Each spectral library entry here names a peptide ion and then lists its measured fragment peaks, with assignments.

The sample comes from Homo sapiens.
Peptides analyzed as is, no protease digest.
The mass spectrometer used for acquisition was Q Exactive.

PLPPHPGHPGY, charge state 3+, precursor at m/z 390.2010
peak_mz 84.081 i 302
peak_mz 86.061 i 782
peak_mz 86.097 i 3186 annotation imm. L/I
peak_mz 98.061 i 315
peak_mz 104.053 i 351
peak_mz 110.072 i 10000 annotation imm. H
peak_mz 116.071 i 405
peak_mz 120.081 i 2644
peak_mz 126.055 i 416
peak_mz 127.087 i 492 annotation int PG-CO
peak_mz 129.102 i 359
peak_mz 132.102 i 345
peak_mz 136.076 i 1166 annotation imm. Y
peak_mz 138.066 i 838
peak_mz 149.024 i 1124
peak_mz 155.082 i 2153 annotation int PG
peak_mz 173.092 i 2361
peak_mz 177.102 i 971
peak_mz 182.082 i 542 annotation y1+
peak_mz 183.149 i 7681 annotation a2+
peak_mz 189.088 i 285
peak_mz 195.113 i 605 annotation int PP
peak_mz 207.124 i 454 annotation int PH-CO
peak_mz 211.144 i 2198 annotation b2+
peak_mz 233.095 i 607
peak_mz 235.119 i 2795 annotation int PH
peak_mz 239.102 i 576 annotation y2+
peak_mz 261.090 i 415
peak_mz 264.146 i 544
peak_mz 274.129 i 468
peak_mz 292.141 i 3835 annotation int HPG
peak_mz 301.144 i 337
peak_mz 304.177 i 625
peak_mz 308.196 i 598 annotation b3+
peak_mz 331.115 i 689
peak_mz 331.165 i 404
peak_mz 332.172 i 1257 annotation int PPH
peak_mz 336.155 i 4685 annotation y3+
peak_mz 355.070 i 993
peak_mz 382.678 i 426 annotation y7++
peak_mz 383.192 i 383
peak_mz 401.204 i 280
peak_mz 405.249 i 664 annotation b4+
peak_mz 411.190 i 316
peak_mz 429.198 i 710 annotation int HPGH
peak_mz 446.214 i 279 annotation int PGHPG
peak_mz 464.224 i 1245
peak_mz 486.246 i 634 annotation int PPHPG
peak_mz 498.259 i 390
peak_mz 526.252 i 1242 annotation int PHPGH
peak_mz 574.277 i 1501
peak_mz 579.317 i 377
peak_mz 595.310 i 3459
peak_mz 623.305 i 5977 annotation int PPHPGH
peak_mz 627.289 i 2749 annotation y6+
peak_mz 685.290 i 453
peak_mz 698.341 i 419
peak_mz 764.345 i 273 annotation y7+
peak_mz 777.378 i 1274
peak_mz 779.472 i 1042
peak_mz 795.389 i 1010
peak_mz 832.326 i 817
peak_mz 861.405 i 1284 annotation y8+
peak_mz 958.452 i 864 annotation y9+
Confidence: 0.99